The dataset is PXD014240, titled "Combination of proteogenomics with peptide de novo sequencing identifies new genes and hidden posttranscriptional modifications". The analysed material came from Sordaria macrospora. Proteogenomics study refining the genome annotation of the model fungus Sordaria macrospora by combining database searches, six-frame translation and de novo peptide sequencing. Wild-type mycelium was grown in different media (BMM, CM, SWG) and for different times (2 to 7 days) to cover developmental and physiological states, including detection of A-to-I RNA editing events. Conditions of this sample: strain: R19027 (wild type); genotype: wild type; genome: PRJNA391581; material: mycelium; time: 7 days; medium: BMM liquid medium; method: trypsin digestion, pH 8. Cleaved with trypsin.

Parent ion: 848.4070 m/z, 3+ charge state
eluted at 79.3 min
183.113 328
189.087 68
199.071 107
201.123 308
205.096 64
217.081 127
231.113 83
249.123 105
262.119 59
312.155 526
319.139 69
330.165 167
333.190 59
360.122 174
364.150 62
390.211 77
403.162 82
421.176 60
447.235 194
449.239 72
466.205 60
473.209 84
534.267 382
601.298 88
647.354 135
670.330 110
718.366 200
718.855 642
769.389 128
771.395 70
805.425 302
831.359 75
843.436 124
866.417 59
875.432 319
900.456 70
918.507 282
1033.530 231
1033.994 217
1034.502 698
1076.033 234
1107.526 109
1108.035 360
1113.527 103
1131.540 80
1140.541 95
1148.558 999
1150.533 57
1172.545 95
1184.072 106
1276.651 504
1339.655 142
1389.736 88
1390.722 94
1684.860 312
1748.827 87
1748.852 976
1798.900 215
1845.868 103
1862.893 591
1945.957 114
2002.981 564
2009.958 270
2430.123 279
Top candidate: LSEFGFNPDM(ox)IKN(deam)DISALSGGWK
Reliability: highly likely
Not ruled out: n/a
Chemical formula: C114H171N27O37S; Theoretical neutral mass: 2542.2050 Da; Error: -2.3 ppm; Explained intensity: 69%; Species: Sordaria macrospora; Measured neutral mass: 2542.199 Da
Fragment assignments: 183.11 (b2-H2O) | 189.09 (int SE-CO) | 199.07 (int SE-H2O) | 201.12 (b2) | 205.10 (int FG) | 217.08 (int SE) | 262.12 (int FN) | 312.16 (b3-H2O) | 319.14 (int GFN) | 330.17 (b3) | 333.19 (y2) | 360.12 (int PDM(ox)) | 364.15 (int SEF) | 390.21 (y3) | 447.24 (y4) | 466.21 (int FGFN) | 473.21 (int PDM(ox)I) | 534.27 (y5) | 601.30 (int PDM(ox)IK) | 647.35 (y6) | 805.43 (y8) | 866.42 (y16-NH3^2+) | 918.51 (y9) | 1033.53 (y10) | 1033.99 (y19^2+) | 1107.53 (y20^2+) | 1131.54 (y11-NH3) | 1148.56 (y11) | 1276.65 (y12) | 1389.74 (y13) | 1684.86 (y16-CH4SO) | 1748.85 (y16) | 1798.90 (y17-CH4SO) | 1845.87 (y17-NH3) | 1862.89 (y17) | 1945.96 (y18-CH4SO) | 2002.98 (y19-CH4SO) | 2009.96 (b18) | 2430.12 (y22)